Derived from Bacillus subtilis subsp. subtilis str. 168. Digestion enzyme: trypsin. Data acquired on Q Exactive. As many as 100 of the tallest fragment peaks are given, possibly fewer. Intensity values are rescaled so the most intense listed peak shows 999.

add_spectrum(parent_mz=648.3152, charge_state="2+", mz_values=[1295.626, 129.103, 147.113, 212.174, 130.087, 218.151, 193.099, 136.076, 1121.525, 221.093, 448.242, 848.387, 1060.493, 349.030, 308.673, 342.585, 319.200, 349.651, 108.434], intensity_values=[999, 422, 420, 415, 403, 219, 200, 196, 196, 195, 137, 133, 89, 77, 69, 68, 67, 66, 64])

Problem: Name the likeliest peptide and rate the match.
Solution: GYLNREDETAK, 99%

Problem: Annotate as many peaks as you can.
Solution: y1-H2O at 129.103, y1-NH3 at 130.087, immonium Y at 136.076, y1 at 147.113, a2 at 193.099, y2 at 218.151, b2 at 221.093, y3 at 319.200, y4 at 448.242, b7 at 848.387, precursor at 1295.626

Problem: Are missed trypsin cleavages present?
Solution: The peptide has 1, after R5.

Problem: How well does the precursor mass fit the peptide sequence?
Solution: Taking 648.3149 as the calculated m/z, the error equals +0.4 ppm.

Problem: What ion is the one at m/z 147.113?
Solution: At m/z 147.113: y1, corresponding to the last residue (K), charge 1+.

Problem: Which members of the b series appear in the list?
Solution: b2 and b7.